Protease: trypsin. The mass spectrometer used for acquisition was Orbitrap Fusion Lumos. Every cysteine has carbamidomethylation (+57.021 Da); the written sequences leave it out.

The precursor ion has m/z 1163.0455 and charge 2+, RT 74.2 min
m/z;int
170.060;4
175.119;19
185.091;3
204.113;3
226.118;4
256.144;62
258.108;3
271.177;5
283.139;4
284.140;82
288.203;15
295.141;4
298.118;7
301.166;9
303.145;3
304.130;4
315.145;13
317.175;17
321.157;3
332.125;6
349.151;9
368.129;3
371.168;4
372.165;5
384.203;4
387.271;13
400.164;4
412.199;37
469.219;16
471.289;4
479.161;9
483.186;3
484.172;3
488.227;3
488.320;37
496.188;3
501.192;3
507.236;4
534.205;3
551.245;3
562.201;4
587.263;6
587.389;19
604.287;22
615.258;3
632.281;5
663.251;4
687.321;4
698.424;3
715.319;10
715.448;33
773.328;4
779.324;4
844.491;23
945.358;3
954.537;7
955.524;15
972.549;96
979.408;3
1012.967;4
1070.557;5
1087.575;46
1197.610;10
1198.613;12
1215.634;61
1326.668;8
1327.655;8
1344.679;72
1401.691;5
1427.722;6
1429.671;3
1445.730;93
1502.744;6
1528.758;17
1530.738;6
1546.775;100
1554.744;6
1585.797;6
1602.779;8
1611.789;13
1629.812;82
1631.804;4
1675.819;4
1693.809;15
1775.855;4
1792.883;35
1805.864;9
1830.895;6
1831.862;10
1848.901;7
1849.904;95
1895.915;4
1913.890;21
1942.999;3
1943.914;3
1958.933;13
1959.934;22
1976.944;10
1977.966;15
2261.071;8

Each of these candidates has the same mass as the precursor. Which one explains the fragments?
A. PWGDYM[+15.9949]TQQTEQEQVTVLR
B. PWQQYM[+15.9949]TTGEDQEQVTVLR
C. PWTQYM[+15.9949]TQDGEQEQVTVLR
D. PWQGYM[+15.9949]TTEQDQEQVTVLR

The peptide is PWQGYM[+15.9949]TTEQDQEQVTVLR (D). b and y ions with a match: 9 for A, 12 for B, 11 for C and 20 for D.

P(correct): 99%
Identified fragments: 175.119 -> y1; 256.144 -> a2; 258.108 -> int(EQ); 271.177 -> y2-17; 284.140 -> b2; 288.203 -> y2; 315.145 -> int(WQ); 349.151 -> int(QGY); 368.129 -> int(GYM[+15.9949]); 372.165 -> int(WQG); 384.203 -> a3; 387.271 -> y3; 412.199 -> b3; 469.219 -> b4; 471.289 -> y4-17; 488.320 -> y4; 496.188 -> int(QGYM[+15.9949]); 501.192 -> int(EQDQ); 587.389 -> y5; 604.287 -> a5; 615.258 -> b5-17; 632.281 -> b5; 698.424 -> y6-17; 715.319 -> b6-64; 715.448 -> y6; 779.324 -> b6; 844.491 -> y7; 954.537 -> y8-18; 955.524 -> y8-17; 972.549 -> y8; 1012.967 -> y17-17^2; 1070.557 -> y9-17; 1087.575 -> y9; 1198.613 -> y10-17; 1215.634 -> y10; 1326.668 -> y11-18; 1327.655 -> y11-17; 1344.679 -> y11; 1427.722 -> y12-18; 1445.730 -> y12; 1528.758 -> y13-18; 1546.775 -> y13; 1629.812 -> y14-64; 1693.809 -> y14; 1792.883 -> y15-64; 1849.904 -> y16-64; 1913.890 -> y16; 1977.966 -> y17-64